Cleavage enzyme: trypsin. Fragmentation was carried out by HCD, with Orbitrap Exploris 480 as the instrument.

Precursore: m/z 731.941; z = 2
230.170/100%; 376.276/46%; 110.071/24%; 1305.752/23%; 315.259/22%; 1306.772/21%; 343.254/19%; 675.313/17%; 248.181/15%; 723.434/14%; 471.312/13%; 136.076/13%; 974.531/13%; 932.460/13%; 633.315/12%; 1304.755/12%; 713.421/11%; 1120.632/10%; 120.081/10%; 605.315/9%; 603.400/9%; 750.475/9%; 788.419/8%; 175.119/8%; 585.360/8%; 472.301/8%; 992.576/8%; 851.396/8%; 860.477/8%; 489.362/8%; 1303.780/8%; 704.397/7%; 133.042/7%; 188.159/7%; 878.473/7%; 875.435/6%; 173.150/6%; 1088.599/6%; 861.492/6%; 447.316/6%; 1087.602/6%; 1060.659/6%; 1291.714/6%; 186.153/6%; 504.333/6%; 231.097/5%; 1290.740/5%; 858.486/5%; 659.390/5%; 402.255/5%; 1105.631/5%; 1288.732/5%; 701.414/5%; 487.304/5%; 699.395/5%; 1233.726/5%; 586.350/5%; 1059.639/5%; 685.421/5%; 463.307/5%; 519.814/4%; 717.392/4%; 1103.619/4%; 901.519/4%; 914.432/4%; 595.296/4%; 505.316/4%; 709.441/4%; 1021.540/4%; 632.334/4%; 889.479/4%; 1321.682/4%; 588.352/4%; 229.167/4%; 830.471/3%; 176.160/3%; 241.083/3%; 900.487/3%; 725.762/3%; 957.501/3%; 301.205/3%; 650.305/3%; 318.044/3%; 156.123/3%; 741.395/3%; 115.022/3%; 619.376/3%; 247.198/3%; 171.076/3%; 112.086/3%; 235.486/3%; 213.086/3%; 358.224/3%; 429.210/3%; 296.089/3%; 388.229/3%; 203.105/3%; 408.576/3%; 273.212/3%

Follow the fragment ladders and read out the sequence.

The precursor's neutral mass is 1461.867 Da, given m/z 731.941 and charge 2+.

For the y series, read from the C-terminus and start from water plus a proton (19.018):
y1 376.276: +357.258 = K(+229.16)
y2 489.362: +113.086 = L/I
y3 603.400: +114.038 = N
y4 750.475: +147.075 = F
y6 992.576: +242.101 = a gap, perhaps N + Q
y7 1120.632: +128.056 = Q
What remains between the final y ion and the whole peptide (MH+)? 342.24 = L/I with the terminal +229.16

We read the b series from the N-terminus, starting from a proton (1.007):
b1 343.254: +342.247 = L/I with the terminal +229.16
b2 471.312: +128.058 = Q
b3 585.360: +114.048 = N
b4 713.421: +128.061 = Q
b5 860.477: +147.056 = F
b6 974.531: +114.054 = N
b7 1087.602: +113.071 = L/I
From the final b ion to the whole peptide (MH+ minus water): 357.26 = K(+229.16)

Result: (+229.16)-IQNQFNLK(+229.16), 1461.871 Da (calculated). Caveat: nothing in these steps tells L from I.

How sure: confident, 99%
Interpreted peaks:
120.081  imm F
230.170  whole tag
315.259  a1
343.254  b1
376.276  y1
471.312  b2
489.362  y2
585.360  b3
603.400  y3
685.421  a4
713.421  b4
723.434  parent-NH3^2+
750.475  y4
860.477  b5
861.492  y5-NH3
957.501  b6-NH3
974.531  b6
992.576  y6
1087.602  b7
1088.599  b7 iso1
1103.619  y7-NH3
1120.632  y7